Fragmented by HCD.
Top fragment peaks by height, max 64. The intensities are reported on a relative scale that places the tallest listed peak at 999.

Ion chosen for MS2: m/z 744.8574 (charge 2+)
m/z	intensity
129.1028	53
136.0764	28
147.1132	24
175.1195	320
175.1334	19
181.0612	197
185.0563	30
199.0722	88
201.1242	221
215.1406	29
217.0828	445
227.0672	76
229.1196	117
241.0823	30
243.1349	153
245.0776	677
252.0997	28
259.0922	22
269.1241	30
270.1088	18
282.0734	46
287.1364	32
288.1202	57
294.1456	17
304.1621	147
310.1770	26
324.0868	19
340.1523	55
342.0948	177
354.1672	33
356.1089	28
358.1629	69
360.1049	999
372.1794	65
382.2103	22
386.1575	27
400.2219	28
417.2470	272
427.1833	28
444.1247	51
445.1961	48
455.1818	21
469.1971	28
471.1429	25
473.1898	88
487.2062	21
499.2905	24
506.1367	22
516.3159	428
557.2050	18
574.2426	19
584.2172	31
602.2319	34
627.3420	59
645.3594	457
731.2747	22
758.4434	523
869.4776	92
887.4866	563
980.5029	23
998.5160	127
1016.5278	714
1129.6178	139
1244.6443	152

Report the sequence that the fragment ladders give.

Precursor m/z = 744.8574, charge = 2+, neutral mass = 1487.700 Da.

y series read C-terminus first; origin at water plus a proton (19.018):
y1 175.1195: +156.1017 = R
y2 304.1621: +129.0426 = E
y3 417.2470: +113.0849 = L/I
y4 516.3159: +99.0689 = V
y5 645.3594: +129.0435 = E
y6 758.4434: +113.0840 = L/I
y7 887.4866: +129.0432 = E
y8 1016.5278: +129.0412 = E
y9 1129.6178: +113.0900 = L/I
y10 1244.6443: +115.0265 = D
Final y -> MH+: 244.06 = a gap that could be D + E

Beginning at a proton (1.007), read the b ions from the N-terminus:
b2 245.0776: +244.0703 = a gap that could be D + E, or M(+15.99) + P
b3 360.1049: +115.0273 = D
b4 473.1898: +113.0849 = L/I
b5 602.2319: +129.0421 = E
b6 731.2747: +129.0428 = E

From these steps alone: (244.0703 Da)DLEELEVLER. Each L may be isoleucine.

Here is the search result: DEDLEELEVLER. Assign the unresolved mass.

- DE: calculated 244.070, observed 244.0703
Peptide mass: 1487.699 Da (calculated).

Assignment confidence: secure, 99%
Labelled peaks: 175.1195 y1; 304.1621 y2; 417.2470 y3; 516.3159 y4; 645.3594 y5; 758.4434 y6; 887.4866 y7; 1016.5278 y8; 1129.6178 y9; 1244.6443 y10; 245.0776 b2; 360.1049 b3; 473.1898 b4; 602.2319 b5; 731.2747 b6; 287.1364 y2-17; 400.2219 y3-17; 499.2905 y4-17; 627.3420 y5-18; 869.4776 y7-18; 998.5160 y8-18; 227.0672 b2-18; 342.0948 b3-18; 455.1818 b4-18; 584.2172 b5-18; 217.0828 a2; 445.1961 a4; 201.1242 int DL-28; 215.1406 int LE-28; 229.1196 int DL; 241.0823 int EE-18; 243.1349 int LE; 259.0922 int EE; 340.1523 int EDL-18; 354.1672 int LEE-18; 358.1629 int EDL; 372.1794 int LEE; 487.2062 int EDLE